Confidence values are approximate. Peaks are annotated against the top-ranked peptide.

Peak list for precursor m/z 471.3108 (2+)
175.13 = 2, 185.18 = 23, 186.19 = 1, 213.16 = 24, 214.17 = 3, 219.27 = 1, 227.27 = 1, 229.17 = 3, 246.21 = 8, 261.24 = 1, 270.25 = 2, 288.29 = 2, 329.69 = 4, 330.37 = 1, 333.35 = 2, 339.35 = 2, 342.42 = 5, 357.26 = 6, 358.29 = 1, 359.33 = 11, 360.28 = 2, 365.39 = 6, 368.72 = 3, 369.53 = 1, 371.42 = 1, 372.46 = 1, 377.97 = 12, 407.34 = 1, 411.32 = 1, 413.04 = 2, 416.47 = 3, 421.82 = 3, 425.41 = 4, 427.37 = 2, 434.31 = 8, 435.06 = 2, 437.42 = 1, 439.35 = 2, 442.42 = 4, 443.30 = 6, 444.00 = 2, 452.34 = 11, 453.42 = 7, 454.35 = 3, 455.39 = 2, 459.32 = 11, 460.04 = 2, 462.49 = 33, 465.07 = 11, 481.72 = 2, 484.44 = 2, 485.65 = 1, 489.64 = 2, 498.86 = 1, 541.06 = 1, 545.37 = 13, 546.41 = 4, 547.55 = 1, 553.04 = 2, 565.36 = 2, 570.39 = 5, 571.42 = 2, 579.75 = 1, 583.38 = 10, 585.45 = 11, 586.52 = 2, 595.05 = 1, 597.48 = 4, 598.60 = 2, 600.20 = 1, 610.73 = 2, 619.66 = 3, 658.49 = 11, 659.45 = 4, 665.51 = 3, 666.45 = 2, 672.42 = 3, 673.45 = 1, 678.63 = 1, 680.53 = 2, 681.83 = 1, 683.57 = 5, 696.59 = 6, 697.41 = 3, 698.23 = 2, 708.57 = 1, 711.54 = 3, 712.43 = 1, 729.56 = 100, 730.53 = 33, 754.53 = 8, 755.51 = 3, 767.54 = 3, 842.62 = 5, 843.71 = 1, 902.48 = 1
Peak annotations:
175.13  y1
246.21  y2
359.33  y3
585.45  y5
672.42  y6
729.56  y7
842.62  y8
421.82  y8^2
213.16  b2
270.25  b3
357.26  b4
583.38  b6
696.59  b7
767.54  b8
229.17  y2-17
711.54  y7-18
452.34  b5-18
185.18  a2
462.49  precursor-18^2
358.29  b4 isotope
360.28  y3 isotope
586.52  y5 isotope
673.45  y6 isotope
697.41  b7 isotope
712.43  y7-18 isotope
730.53  y7 isotope
843.71  y8 isotope
Interpretation: VLGSLLLAR
Match probability: 0.99
Modifications: none; Bond coverage: 7 of 8; Residues the ladder does not order: none

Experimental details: Species in the dataset: Bathymodiolus thermophilus and Bathymodiolus azoricus. Recorded for this sample: material: gill tissue. Protein cleavage by trypsin. Fragment masses are of low resolution, good to about 0.5 m/z.